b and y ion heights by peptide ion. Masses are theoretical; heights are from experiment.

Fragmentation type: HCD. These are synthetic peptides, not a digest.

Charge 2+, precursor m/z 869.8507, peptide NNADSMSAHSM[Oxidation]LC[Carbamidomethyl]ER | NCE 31
m/z 1439.571 intensité 15 = y12
m/z 1324.544 intensité 14 = y11
m/z 1237.512 intensité 19 = y10
m/z 1106.472 intensité 87 = y9
m/z 1019.440 intensité 54 = y8
m/z 948.403 intensité 81 = y7
m/z 928.358 intensité 24 = b9
m/z 812.829 intensité 16 = y14^2
m/z 811.344 intensité 76 = y6
m/z 755.808 intensité 21 = y13^2
m/z 724.312 intensité 44 = y5
m/z 720.289 intensité 50 = y12^2
m/z 662.776 intensité 58 = y11^2
m/z 619.260 intensité 13 = y10^2
m/z 577.276 intensité 36 = y4
m/z 553.740 intensité 16 = y9^2
m/z 502.189 intensité 13 = b5
m/z 464.192 intensité 43 = y3
m/z 415.157 intensité 21 = b4
m/z 304.162 intensité 12 = y2
m/z 300.130 intensité 52 = b3
m/z 229.093 intensité 100 = b2
m/z 175.119 intensité 38 = y1

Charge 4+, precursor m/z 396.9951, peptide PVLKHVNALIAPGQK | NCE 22
m/z 972.599 intensité 4 = b9
m/z 859.515 intensité 2 = b8
m/z 788.478 intensité 1 = b7
m/z 674.435 intensité 1 = b6
m/z 613.367 intensité 4 = y6
m/z 578.864 intensité 7 = b11^2
m/z 543.345 intensité 50 = b10^2
m/z 505.803 intensité 1 = y10^2
m/z 500.283 intensité 14 = y5
m/z 486.803 intensité 100 = b9^2
m/z 430.261 intensité 34 = b8^2
m/z 429.246 intensité 87 = y4
m/z 394.742 intensité 1 = b7^2
m/z 386.245 intensité 1 = b11^3
m/z 362.566 intensité 1 = b10^3
m/z 332.193 intensité 11 = y3
m/z 324.871 intensité 2 = b9^3
m/z 310.213 intensité 1 = b3
m/z 307.187 intensité 1 = y6^2
m/z 275.171 intensité 2 = y2
m/z 250.645 intensité 6 = y5^2
m/z 215.126 intensité 47 = y4^2
m/z 197.128 intensité 4 = b2
m/z 147.113 intensité 2 = y1

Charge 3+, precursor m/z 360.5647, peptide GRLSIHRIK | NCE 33
m/z 753.473 intensité 5 = y6
m/z 666.441 intensité 6 = y5
m/z 664.389 intensité 9 = b6
m/z 553.357 intensité 78 = y4
m/z 527.330 intensité 30 = b5
m/z 467.291 intensité 2 = b8^2
m/z 433.782 intensité 3 = y7^2
m/z 416.298 intensité 37 = y3
m/z 414.246 intensité 100 = b4
m/z 410.749 intensité 23 = b7^2
m/z 377.240 intensité 3 = y6^2
m/z 333.724 intensité 2 = y5^2
m/z 332.698 intensité 7 = b6^2
m/z 327.214 intensité 17 = b3
m/z 277.182 intensité 28 = y4^2
m/z 260.197 intensité 5 = y2
m/z 214.130 intensité 28 = b2
m/z 207.627 intensité 4 = b4^2
m/z 147.113 intensité 14 = y1

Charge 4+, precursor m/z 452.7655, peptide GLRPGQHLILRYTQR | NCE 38
m/z 746.406 intensité 10 = b7
m/z 741.420 intensité 3 = y12^2
m/z 692.894 intensité 7 = y11^2
m/z 664.383 intensité 2 = y10^2
m/z 609.347 intensité 54 = b6
m/z 600.354 intensité 25 = y9^2
m/z 584.344 intensité 2 = y14^3
m/z 567.289 intensité 18 = y4
m/z 546.650 intensité 7 = y13^3
m/z 531.825 intensité 100 = y8^2
m/z 494.616 intensité 4 = y12^3
m/z 481.288 intensité 18 = b5
m/z 475.283 intensité 72 = y7^2
m/z 443.258 intensité 2 = y10^3
m/z 430.248 intensité 10 = b8^2
m/z 424.267 intensité 1 = b4
m/z 418.741 intensité 14 = y6^2
m/z 404.225 intensité 9 = y3
m/z 400.572 intensité 17 = y9^3
m/z 373.706 intensité 13 = b7^2
m/z 327.214 intensité 23 = b3
m/z 303.178 intensité 6 = y2
m/z 175.119 intensité 23 = y1
m/z 171.113 intensité 7 = b2

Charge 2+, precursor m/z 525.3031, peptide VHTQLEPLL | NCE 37
m/z 708.367 intensité 100 = b6
m/z 579.325 intensité 52 = b5
m/z 466.241 intensité 58 = b4
m/z 342.239 intensité 35 = y3
m/z 338.182 intensité 33 = b3
m/z 245.186 intensité 29 = y2
m/z 237.135 intensité 51 = b2
m/z 132.102 intensité 56 = y1

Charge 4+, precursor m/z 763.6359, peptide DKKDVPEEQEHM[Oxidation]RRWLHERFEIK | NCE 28
m/z 936.805 intensité 86 = y21^3
m/z 931.449 intensité 11 = b21^3
m/z 894.107 intensité 100 = y20^3
m/z 888.435 intensité 12 = b20^3
m/z 855.764 intensité 40 = y19^3
m/z 822.741 intensité 44 = y18^3
m/z 747.376 intensité 8 = y16^3
m/z 704.362 intensité 7 = y15^3
m/z 683.372 intensité 4 = b6
m/z 586.320 intensité 13 = b5
m/z 487.251 intensité 9 = b4
m/z 372.224 intensité 8 = b3
m/z 260.197 intensité 5 = y2
m/z 244.129 intensité 28 = b2
m/z 147.113 intensité 9 = y1

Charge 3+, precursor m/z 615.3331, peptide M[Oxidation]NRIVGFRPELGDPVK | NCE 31
m/z 854.462 intensité 2 = y8
m/z 849.443 intensité 10 = b15^2
m/z 834.429 intensité 1 = b7
m/z 799.909 intensité 5 = b14^2
m/z 757.409 intensité 1 = y7
m/z 751.383 intensité 100 = b13^2
m/z 713.906 intensité 1 = y13^2
m/z 693.869 intensité 3 = b12^2
m/z 687.361 intensité 1 = b6
m/z 665.358 intensité 1 = b11^2
m/z 657.364 intensité 1 = y12^2
m/z 630.339 intensité 1 = b5
m/z 628.366 intensité 1 = y6
m/z 608.816 intensité 3 = b10^2
m/z 607.830 intensité 1 = y11^2
m/z 531.271 intensité 1 = b4
m/z 515.282 intensité 1 = y5
m/z 495.769 intensité 3 = b8^2
m/z 427.735 intensité 1 = y8^2
m/z 418.187 intensité 1 = b3
m/z 344.184 intensité 1 = b6^2
m/z 343.234 intensité 33 = y3
m/z 315.673 intensité 1 = b5^2
m/z 262.086 intensité 1 = b2
m/z 258.145 intensité 1 = y5^2
m/z 246.181 intensité 4 = y2
m/z 147.113 intensité 21 = y1

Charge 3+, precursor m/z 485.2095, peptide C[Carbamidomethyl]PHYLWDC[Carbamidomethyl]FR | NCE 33
m/z 1059.472 intensité 3 = y7
m/z 896.408 intensité 6 = y6
m/z 783.324 intensité 54 = y5
m/z 671.297 intensité 25 = b5
m/z 598.769 intensité 2 = y8^2
m/z 597.245 intensité 100 = y4
m/z 558.213 intensité 36 = b4
m/z 482.218 intensité 64 = y3
m/z 395.150 intensité 34 = b3
m/z 322.187 intensité 14 = y2
m/z 279.610 intensité 2 = b4^2
m/z 258.091 intensité 1 = b2
m/z 241.613 intensité 2 = y3^2
m/z 175.119 intensité 17 = y1

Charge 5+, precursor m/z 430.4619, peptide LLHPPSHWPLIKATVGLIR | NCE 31
m/z 970.641 intensité 4 = y9
m/z 968.510 intensité 4 = b8
m/z 857.557 intensité 17 = y8
m/z 782.431 intensité 17 = b7
m/z 729.462 intensité 31 = y7
m/z 658.425 intensité 16 = y6
m/z 645.372 intensité 4 = b6
m/z 595.689 intensité 4 = y16^3
m/z 590.892 intensité 11 = y11^2
m/z 589.827 intensité 10 = b10^2
m/z 564.331 intensité 3 = b15^3
m/z 557.377 intensité 10 = y5
m/z 542.366 intensité 3 = y10^2
m/z 533.285 intensité 3 = b9^2
m/z 484.759 intensité 5 = b8^2
m/z 458.309 intensité 73 = y4
m/z 431.249 intensité 100 = b11^3
m/z 429.282 intensité 3 = y8^2
m/z 401.287 intensité 22 = y3
m/z 391.719 intensité 9 = b7^2
m/z 365.235 intensité 8 = y7^2
m/z 364.234 intensité 36 = b3
m/z 288.203 intensité 76 = y2
m/z 227.175 intensité 10 = b2
m/z 201.147 intensité 4 = y3^2
m/z 175.119 intensité 43 = y1

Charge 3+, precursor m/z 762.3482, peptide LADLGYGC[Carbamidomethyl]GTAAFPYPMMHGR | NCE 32
m/z 1654.757 intensité 1 = b16
m/z 1652.713 intensité 2 = y15
m/z 1435.661 intensité 3 = y13
m/z 1378.640 intensité 1 = y12
m/z 1297.588 intensité 1 = b13
m/z 1277.592 intensité 6 = y11
m/z 1206.555 intensité 12 = y10
m/z 1150.520 intensité 3 = b12
m/z 1135.518 intensité 20 = y9
m/z 1086.477 intensité 1 = y20^2
m/z 1079.483 intensité 3 = b11
m/z 1050.958 intensité 1 = y19^2
m/z 1008.445 intensité 3 = b10
m/z 993.445 intensité 1 = y18^2
m/z 988.449 intensité 100 = y8
m/z 936.903 intensité 2 = y17^2
m/z 908.392 intensité 1 = y16^2
m/z 907.398 intensité 1 = b9
m/z 891.396 intensité 12 = y7
m/z 850.376 intensité 2 = b8
m/z 826.860 intensité 3 = y15^2
m/z 728.333 intensité 75 = y6
m/z 718.334 intensité 1 = y13^2
m/z 690.346 intensité 2 = b7
m/z 633.324 intensité 4 = b6
m/z 631.280 intensité 7 = y5
m/z 603.781 intensité 1 = y10^2
m/z 568.262 intensité 5 = y9^2
m/z 494.728 intensité 7 = y8^2
m/z 470.261 intensité 3 = b5
m/z 446.202 intensité 3 = y7^2
m/z 413.239 intensité 2 = b4
m/z 369.199 intensité 7 = y3
m/z 364.670 intensité 19 = y6^2
m/z 300.155 intensité 43 = b3
m/z 250.624 intensité 1 = y4^2
m/z 232.140 intensité 7 = y2
m/z 185.128 intensité 15 = b2
m/z 175.119 intensité 3 = y1

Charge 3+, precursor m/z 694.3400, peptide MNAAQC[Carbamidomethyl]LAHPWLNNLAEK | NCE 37
m/z 1292.675 intensité 8 = y11
m/z 1221.637 intensité 8 = y10
m/z 1084.579 intensité 100 = y9
m/z 987.526 intensité 16 = y8
m/z 918.465 intensité 4 = y16^2
m/z 882.946 intensité 9 = y15^2
m/z 801.446 intensité 22 = y7
m/z 783.398 intensité 10 = y13^2
m/z 703.383 intensité 5 = y12^2
m/z 688.362 intensité 19 = y6
m/z 611.322 intensité 5 = y10^2
m/z 574.320 intensité 11 = y5
m/z 542.793 intensité 14 = y9^2
m/z 460.277 intensité 9 = y4
m/z 388.165 intensité 3 = b4
m/z 347.193 intensité 28 = y3
m/z 317.128 intensité 45 = b3
m/z 276.155 intensité 18 = y2
m/z 246.091 intensité 98 = b2
m/z 147.113 intensité 34 = y1

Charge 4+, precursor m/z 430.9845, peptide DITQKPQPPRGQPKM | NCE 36
m/z 1135.604 intensité 7 = y10
m/z 1038.551 intensité 4 = y9
m/z 1005.536 intensité 1 = b9
m/z 910.493 intensité 80 = y8
m/z 813.440 intensité 7 = y7
m/z 716.387 intensité 2 = y6
m/z 632.353 intensité 79 = y11^2
m/z 568.306 intensité 100 = y10^2
m/z 524.627 intensité 3 = b14^3
m/z 519.779 intensité 8 = y9^2
m/z 498.273 intensité 36 = y13^3
m/z 455.750 intensité 77 = y8^2
m/z 454.745 intensité 3 = b8^2
m/z 421.905 intensité 9 = y11^3
m/z 407.224 intensité 10 = y7^2
m/z 379.206 intensité 8 = y10^3
m/z 375.206 intensité 22 = y3
m/z 358.697 intensité 1 = y6^2
m/z 342.190 intensité 1 = b6^2
m/z 330.166 intensité 3 = b3
m/z 304.169 intensité 1 = y8^3
m/z 278.153 intensité 12 = y2
m/z 252.136 intensité 1 = y4^2
m/z 229.118 intensité 47 = b2
m/z 150.058 intensité 72 = y1

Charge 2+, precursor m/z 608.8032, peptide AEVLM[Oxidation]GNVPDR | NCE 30
m/z 1016.519 intensité 15 = y9
m/z 917.451 intensité 49 = y8
m/z 830.408 intensité 8 = b8
m/z 804.367 intensité 82 = y7
m/z 657.331 intensité 100 = y6
m/z 600.310 intensité 20 = y5
m/z 560.275 intensité 4 = b5
m/z 508.763 intensité 6 = y9^2
m/z 486.267 intensité 16 = y4
m/z 459.229 intensité 21 = y8^2
m/z 413.239 intensité 10 = b4
m/z 402.687 intensité 11 = y7^2
m/z 387.199 intensité 86 = y3
m/z 300.155 intensité 53 = b3
m/z 290.146 intensité 4 = y2
m/z 201.087 intensité 75 = b2
m/z 175.119 intensité 28 = y1